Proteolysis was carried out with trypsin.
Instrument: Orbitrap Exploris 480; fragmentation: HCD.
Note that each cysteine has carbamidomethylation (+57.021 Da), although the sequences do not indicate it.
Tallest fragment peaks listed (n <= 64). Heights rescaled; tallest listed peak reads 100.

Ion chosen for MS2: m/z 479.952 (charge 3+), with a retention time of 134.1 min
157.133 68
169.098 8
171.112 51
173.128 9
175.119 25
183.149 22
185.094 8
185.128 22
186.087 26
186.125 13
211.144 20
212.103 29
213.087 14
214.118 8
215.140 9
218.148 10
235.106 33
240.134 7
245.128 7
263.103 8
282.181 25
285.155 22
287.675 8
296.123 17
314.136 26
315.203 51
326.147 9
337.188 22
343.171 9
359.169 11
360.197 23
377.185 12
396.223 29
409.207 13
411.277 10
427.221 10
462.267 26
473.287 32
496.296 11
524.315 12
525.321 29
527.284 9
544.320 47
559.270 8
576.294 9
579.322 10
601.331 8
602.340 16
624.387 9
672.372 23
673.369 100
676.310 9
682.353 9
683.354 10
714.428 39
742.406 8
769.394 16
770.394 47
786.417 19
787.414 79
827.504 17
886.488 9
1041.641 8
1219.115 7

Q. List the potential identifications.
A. ALPDTLLGLAINAR
Conf.: 99%
Lower-ranked matches: nothing close

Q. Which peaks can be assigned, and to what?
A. a2 at 157.133 | y1 at 175.119 | b2 at 185.128 | b3 at 282.181 | PDT-H2O internal at 296.123 | PDT internal at 314.136 | y3-NH3 at 343.171 | y3 at 360.197 | LPDT internal at 427.221 | y4 at 473.287 | y5 at 544.320 | y7 at 714.428 | y8 at 827.504 | y10 at 1041.641

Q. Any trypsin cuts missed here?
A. None were missed.